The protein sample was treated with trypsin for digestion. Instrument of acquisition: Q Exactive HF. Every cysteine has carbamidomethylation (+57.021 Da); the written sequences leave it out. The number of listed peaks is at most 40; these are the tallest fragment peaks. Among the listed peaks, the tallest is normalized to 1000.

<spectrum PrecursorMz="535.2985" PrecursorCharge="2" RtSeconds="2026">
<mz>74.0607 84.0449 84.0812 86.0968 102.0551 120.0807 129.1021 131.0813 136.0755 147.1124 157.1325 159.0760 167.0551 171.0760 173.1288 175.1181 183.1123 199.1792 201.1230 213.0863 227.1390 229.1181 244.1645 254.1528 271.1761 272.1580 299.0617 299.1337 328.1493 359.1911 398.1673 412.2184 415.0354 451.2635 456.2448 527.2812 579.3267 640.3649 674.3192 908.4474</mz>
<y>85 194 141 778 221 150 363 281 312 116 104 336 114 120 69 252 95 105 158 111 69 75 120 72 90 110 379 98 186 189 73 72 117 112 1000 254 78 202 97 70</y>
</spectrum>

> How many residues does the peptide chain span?
Length: 11 residues.

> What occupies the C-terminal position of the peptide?
Lysine, written K.

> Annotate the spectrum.
147.1124 → y1
359.1911 → y3
456.2448 → y4
527.2812 → y5
640.3649 → y6
159.0760 → b2
129.1021 → y1-H2O
299.1337 → b4-H2O
412.2184 → b5-H2O
131.0813 → a2
213.0863 → internal PD
272.1580 → internal TGL
74.0607 → immonium T
84.0812 → immonium K-NH3
86.0968 → immonium L/I

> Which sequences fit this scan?
SATGLLAPPDK, confident, 99%

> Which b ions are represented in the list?
b2.

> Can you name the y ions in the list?
y1, y3, y4, y5 and y6.

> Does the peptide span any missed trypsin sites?
No site was missed.

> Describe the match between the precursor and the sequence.
Expected m/z 535.2980; deviation +0.9 ppm.